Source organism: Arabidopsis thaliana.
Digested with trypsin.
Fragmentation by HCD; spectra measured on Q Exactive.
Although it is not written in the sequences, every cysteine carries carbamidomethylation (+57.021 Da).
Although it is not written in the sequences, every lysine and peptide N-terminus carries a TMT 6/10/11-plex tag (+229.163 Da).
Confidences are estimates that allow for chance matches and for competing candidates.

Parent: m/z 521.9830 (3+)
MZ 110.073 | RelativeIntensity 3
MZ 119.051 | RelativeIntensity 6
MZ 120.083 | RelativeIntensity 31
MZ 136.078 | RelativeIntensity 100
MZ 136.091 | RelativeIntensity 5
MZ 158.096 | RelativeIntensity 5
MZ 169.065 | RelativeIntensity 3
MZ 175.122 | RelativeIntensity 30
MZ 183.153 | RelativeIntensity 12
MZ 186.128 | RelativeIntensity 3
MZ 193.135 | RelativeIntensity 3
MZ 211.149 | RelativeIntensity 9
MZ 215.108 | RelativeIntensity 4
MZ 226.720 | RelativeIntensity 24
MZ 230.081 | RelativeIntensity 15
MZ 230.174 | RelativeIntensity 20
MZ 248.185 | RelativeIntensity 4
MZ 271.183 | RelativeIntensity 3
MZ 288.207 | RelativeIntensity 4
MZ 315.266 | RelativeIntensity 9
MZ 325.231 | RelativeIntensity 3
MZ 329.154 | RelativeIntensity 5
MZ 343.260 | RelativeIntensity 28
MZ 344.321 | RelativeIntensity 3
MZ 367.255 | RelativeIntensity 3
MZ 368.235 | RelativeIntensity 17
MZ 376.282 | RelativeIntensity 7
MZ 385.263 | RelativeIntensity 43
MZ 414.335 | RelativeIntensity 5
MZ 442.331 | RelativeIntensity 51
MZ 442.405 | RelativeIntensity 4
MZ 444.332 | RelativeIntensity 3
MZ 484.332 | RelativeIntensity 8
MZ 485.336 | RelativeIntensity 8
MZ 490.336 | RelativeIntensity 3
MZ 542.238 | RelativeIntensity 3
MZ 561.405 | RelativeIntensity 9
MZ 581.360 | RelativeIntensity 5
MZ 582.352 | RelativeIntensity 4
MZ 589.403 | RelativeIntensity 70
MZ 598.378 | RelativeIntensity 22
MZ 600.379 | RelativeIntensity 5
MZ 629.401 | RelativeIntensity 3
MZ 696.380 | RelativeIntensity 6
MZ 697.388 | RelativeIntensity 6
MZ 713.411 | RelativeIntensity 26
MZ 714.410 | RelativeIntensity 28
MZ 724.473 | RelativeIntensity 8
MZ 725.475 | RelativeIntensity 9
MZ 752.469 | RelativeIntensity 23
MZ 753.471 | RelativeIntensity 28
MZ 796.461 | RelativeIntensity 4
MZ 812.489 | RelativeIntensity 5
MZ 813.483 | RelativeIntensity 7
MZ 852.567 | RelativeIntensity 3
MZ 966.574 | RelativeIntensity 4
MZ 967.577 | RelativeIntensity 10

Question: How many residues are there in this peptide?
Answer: Residues: 11.

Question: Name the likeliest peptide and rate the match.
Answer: IVFYVDNVPIR
Chance of being right: 0.99

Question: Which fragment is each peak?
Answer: 175.12 y1 +R | 288.21 y2 +I | 385.26 y3 +P | 193.14 y3^2 | 484.33 y4 +V | 598.38 y5 +N | 713.41 y6 +D | 343.26 b1 +I | 442.33 b2 +V | 589.40 b3 +F | 752.47 b4 +Y | 966.57 b6 +VD | 158.10 y1-NH3 | 271.18 y2-NH3 | 367.26 y3-H2O | 368.24 y3-NH3 | 696.38 y6-NH3 | 315.27 a1 | 414.34 a2 | 561.41 a3 | 724.47 a4 | 183.15 int PI-CO | 211.15 int PI | 215.11 int VD | 230.08 int DN | 329.15 int VDN | 120.08 imm F | 136.08 imm Y | 230.17 tag ion

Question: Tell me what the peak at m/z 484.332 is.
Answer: Peak m/z 484.332 -> y4: the last 4 residues (VPIR), charge 1+.

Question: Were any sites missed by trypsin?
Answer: Missed cleavages: none.

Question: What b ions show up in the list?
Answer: b1, b2, b3, b4 and b6.

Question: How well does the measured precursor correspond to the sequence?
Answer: Calculated m/z: 521.9747; error: +15.8 ppm.